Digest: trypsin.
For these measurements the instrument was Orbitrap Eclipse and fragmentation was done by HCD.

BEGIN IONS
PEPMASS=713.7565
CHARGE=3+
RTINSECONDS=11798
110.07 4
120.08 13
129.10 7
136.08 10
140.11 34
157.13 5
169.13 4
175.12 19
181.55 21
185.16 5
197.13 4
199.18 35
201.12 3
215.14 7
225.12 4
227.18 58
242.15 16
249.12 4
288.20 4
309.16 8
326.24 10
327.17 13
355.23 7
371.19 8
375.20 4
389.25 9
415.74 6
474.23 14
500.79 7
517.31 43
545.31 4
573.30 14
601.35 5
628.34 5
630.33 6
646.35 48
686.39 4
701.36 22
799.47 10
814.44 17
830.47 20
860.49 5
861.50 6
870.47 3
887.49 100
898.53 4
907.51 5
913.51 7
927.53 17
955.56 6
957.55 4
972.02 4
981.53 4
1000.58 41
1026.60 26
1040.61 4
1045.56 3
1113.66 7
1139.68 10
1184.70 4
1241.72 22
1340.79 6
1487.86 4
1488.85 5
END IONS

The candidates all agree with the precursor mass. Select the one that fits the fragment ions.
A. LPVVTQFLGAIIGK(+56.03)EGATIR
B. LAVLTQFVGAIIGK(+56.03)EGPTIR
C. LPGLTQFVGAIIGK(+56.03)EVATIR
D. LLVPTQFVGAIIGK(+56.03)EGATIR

Candidate D: LLVPTQFVGAIIGK(+56.03)EGATIR.

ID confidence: 0.90
Assigned peaks: 120.08: imm F; 169.13: int VP-CO; 175.12: y1; 197.13: int VP; 199.18: a2; 215.14: int TI; 227.18: b2; 242.15: int GK(+56.03); 288.20: y2; 309.16: int PTQ-H2O; 326.24: b3; 327.17: int PTQ; 355.23: int IGK(+56.03); 371.19: int GK(+56.03)E; 375.20: int QFV; 389.25: y3; 415.74: y7++; 474.23: int PTQF; 500.79: y9++; 517.31: y5; 573.30: int PTQFV; 628.34: y6-H2O; 630.33: int PTQFVG; 646.35: y6; 799.47: b7; 830.47: y7; 870.47: y8-NH3; 887.49: y8; 898.53: b8; 907.51: y17++; 955.56: b9; 1000.58: y9; 1026.60: b10; 1113.66: y10; 1139.68: b11; 1184.70: y11; 1241.72: y12; 1340.79: y13; 1487.86: y14; 1488.85: y14 isotope